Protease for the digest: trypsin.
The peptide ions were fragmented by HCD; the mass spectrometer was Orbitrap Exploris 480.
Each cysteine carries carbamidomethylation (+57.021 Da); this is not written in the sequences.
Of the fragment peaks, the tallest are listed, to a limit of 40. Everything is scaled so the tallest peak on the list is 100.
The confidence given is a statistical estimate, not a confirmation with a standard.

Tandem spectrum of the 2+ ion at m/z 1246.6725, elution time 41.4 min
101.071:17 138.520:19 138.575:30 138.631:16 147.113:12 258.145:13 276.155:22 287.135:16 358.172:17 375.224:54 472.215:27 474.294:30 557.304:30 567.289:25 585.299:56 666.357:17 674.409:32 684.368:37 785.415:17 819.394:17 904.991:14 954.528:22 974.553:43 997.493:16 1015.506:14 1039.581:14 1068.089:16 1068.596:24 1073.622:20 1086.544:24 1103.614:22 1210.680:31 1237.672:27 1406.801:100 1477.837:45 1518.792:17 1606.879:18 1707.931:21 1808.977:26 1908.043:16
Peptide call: ASQAGGIVTTEAPVHVSNVSLVVEK
ID confidence: firm
Modified residues: none; Molecular formula: C108H182N30O37; Error: +0.9 ppm; Explained intensity: 92%; Cleavages seen: 18 of 24; Taxon: Streptomyces albidoflavus; Stretches of unproven order: A1-Q3, P13-V14, S17-V19, S20-L21
Interpreted peaks: 101.071 [Imm-Q], 147.113 [y1], 258.145 [y2-H2O], 276.155 [y2], 287.135 [b3], 358.172 [b4], 375.224 [y3], 472.215 [b6], 474.294 [y4], 557.304 [a7], 567.289 [b7-H2O], 585.299 [b7], 666.357 [b8-H2O], 674.409 [y6], 684.368 [b8], 785.415 [b9], 904.991 [y17++], 954.528 [y18++], 974.553 [y9], 997.493 [b11-H2O], 1015.506 [b11], 1039.581 [y20++], 1068.089 [y21++], 1068.596 [y21++ isotope], 1073.622 [y10], 1086.544 [b12], 1103.614 [y22++], 1210.680 [y11], 1237.672 [p-H2O++], 1406.801 [y13], 1477.837 [y14], 1518.792 [b16], 1606.879 [y15], 1707.931 [y16], 1808.977 [y17], 1908.043 [y18]